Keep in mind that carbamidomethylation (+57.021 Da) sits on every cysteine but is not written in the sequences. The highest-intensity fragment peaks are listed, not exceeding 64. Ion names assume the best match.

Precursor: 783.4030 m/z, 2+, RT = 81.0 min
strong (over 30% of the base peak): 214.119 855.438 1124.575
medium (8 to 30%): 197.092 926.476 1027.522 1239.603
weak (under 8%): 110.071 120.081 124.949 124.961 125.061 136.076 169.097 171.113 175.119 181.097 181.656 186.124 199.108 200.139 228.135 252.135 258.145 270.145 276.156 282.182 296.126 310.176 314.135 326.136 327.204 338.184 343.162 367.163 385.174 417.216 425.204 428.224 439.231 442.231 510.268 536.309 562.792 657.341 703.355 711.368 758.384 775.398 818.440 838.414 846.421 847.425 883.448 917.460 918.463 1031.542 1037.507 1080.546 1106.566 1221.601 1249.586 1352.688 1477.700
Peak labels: 175.119 = y(1)+, 338.184 = y(2)+, 439.231 = y(3)+, 510.268 = y(4)+, 657.341 = y(5)+, 758.384 = y(6)+, 855.438 = y(7)+, 428.224 = y(7)++, 926.476 = y(8)+, 1027.522 = y(9)+, 1124.575 = y(10)+, 562.792 = y(10)++, 1239.603 = y(11)+, 1352.688 = y(12)+, 214.119 = b(2)+, 327.204 = b(3)+, 442.231 = b(4)+, 711.368 = b(7)+, 838.414 = y(7)-NH3+, 1106.566 = y(10)-H2O+, 1221.601 = y(11)-H2O+, 197.092 = b(2)-NH3+, 310.176 = b(3)-NH3+, 425.204 = b(4)-NH3+, 186.124 = a(2)+, 169.097 = int AP, 171.113 = int PT-CO, 181.097 = int PT-H2O, 199.108 = int PT, 200.139 = int NI-CO, 228.135 = int NI, 252.135 = int PTA-H2O, 270.145 = int PTA, 296.126 = int DPT-H2O, 314.135 = int DPT, 343.162 = int NID, 385.174 = int DPTA, 417.216 = int APTF, 120.081 = imm F, 136.076 = imm Y
Peptide call: VNIDPTAPTFATYR - confident, 99%
Formula: C71H108N18O22
Intensity explained: 87%
From protein: Conserved protein (Rv2683, I6X540)
Location: 3-16
Organism: Mycobacterium tuberculosis
Measured neutral mass: 1564.791 Da
Stretches of unproven order: V1-N2

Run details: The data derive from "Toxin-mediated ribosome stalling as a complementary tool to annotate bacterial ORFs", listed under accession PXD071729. Species sampled: Mycobacterium tuberculosis H37Rv. For digestion, trypsin was used. Measurements were performed with Orbitrap Eclipse as the instrument.